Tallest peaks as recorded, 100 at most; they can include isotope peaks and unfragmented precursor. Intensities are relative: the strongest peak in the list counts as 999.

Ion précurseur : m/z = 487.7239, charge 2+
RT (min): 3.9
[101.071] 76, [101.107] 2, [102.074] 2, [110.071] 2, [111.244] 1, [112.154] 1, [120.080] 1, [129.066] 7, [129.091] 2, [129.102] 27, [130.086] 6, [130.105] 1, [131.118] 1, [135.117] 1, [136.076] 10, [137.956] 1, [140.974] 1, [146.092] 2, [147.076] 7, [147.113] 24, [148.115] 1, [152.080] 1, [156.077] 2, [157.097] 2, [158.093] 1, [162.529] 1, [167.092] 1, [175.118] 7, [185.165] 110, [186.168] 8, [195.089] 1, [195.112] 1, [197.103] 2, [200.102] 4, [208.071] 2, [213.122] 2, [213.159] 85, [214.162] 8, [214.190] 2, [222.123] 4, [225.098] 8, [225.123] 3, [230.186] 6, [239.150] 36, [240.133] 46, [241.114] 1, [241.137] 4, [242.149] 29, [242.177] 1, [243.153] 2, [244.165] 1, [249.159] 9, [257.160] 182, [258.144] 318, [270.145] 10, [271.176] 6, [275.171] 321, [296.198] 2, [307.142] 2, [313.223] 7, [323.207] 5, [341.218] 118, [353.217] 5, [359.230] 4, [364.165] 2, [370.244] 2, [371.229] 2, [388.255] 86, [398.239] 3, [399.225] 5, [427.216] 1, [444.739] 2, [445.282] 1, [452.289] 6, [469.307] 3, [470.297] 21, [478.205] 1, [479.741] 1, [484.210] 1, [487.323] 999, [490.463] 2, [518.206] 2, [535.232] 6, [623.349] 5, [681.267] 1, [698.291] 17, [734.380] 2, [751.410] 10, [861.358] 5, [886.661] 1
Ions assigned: 147.113 y1 +K, 307.142 y2 +C(+57.02), 364.165 y3 +G, 478.205 y4 +N, 535.232 y5 +G, 698.291 y6 +Y, 861.358 y7 +Y, 129.102 y1-H2O, 130.086 y1-NH3, 518.206 y5-NH3, 681.267 y6-NH3, 249.159 a2, 101.107 imm. K, 136.076 imm. Y, 130.105 y1-H2O M+1, 148.115 y1 M+1
Candidate peptides: {"IYYGNGC(+57.02)K": "90%"}
Modified residues: carbamidomethylation on C7; Formula: C43H63N11O13S; Precursor mass error: +0.5 ppm; Intensity explained: 4%; Bond coverage: 7 of 7; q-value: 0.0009; Measured neutral mass: 973.433 Da

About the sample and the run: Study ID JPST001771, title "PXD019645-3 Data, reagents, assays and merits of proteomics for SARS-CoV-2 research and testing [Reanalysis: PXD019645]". Experimental condition: material: cells. Proteolytic enzyme: trypsin. Mass spectrometer: Orbitrap Fusion Lumos.